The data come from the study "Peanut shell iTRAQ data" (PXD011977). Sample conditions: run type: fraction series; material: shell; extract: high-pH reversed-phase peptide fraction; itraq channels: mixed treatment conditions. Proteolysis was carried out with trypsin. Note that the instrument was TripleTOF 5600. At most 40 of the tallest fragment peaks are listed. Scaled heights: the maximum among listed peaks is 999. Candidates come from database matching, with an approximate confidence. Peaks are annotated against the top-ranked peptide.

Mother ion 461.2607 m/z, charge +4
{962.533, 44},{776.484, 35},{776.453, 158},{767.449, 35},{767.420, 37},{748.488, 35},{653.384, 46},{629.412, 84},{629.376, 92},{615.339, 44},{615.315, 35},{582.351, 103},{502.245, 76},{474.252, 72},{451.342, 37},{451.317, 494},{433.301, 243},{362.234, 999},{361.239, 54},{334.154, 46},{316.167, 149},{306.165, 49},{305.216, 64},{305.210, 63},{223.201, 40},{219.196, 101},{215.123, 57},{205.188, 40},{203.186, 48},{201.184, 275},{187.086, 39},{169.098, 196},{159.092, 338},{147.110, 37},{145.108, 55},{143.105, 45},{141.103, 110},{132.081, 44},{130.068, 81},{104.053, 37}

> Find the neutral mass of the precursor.
The value is 1841.014 Da, the product of (m/z − 1.00728) and 4.

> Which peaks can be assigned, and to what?
451.317 [y1 +K(+304.21)] | 582.351 [y2 +M] | 653.384 [y3 +A] | 767.449 [y4 +N] | 362.234 [b1 +(+304.21)-G] | 629.376 [b4 +VPA] | 776.453 [b5 +F] | 962.533 [b6 +W] | 433.301 [a2] | 334.154 [internal-FW] | 502.245 [internal-PAFW] | 104.053 [immonium M] | 159.092 [immonium W] | 305.210 [tag ion]

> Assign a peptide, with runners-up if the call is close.
(+304.21)-GVPAFWLNAMK(+304.21), 99%